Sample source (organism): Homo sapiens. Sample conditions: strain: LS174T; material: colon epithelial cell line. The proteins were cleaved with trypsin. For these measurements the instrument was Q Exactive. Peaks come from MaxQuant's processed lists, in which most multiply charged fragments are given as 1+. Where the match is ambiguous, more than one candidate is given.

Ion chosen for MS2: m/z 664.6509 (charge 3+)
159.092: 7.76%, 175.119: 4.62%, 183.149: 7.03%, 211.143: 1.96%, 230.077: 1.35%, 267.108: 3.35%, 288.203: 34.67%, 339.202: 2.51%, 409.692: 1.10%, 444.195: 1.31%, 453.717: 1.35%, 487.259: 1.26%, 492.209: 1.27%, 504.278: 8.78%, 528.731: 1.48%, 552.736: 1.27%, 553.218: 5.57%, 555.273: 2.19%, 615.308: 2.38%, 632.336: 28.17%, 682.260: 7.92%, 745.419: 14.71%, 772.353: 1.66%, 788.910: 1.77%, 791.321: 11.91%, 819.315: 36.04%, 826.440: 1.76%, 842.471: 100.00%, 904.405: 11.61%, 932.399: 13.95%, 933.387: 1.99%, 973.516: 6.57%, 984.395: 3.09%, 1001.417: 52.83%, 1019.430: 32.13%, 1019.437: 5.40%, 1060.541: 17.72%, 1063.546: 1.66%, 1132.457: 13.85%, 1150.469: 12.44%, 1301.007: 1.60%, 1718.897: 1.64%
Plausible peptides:
#1 DNWHEHISMPLQTDLR (prob. 0.99)
Modified residues: none; Elemental formula: C86H130N26O27S; Error: -0.5 ppm; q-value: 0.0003; Protein: Serine/threonine-protein kinase/endoribonuclease IRE2 (ERN2, Q76MJ5); Location: 821-836; Protein's organism: Homo sapiens; Neutral mass: 1990.931 Da; Order taken from the database: D1-N2, W3-H4, T13-D14
Interpreted peaks:
159.092 → imm. W
175.119 → y1
183.149 → int(PL-CO)
211.143 → int(PL)
230.077 → b2
267.108 → int(HE)
288.203 → y2
339.202 → int(PLQ)
487.259 → y8++
504.278 → y4
553.218 → b4
555.273 → int(PLQTD)
615.308 → y5-NH3
632.336 → y5
682.260 → b5
745.419 → y6
791.321 → a6
819.315 → b6
842.471 → y7
904.405 → a7
932.399 → b7
973.516 → y8
1001.417 → b8-H2O
1019.430 → b8
1060.541 → y9
1132.457 → b9-H2O
1150.469 → b9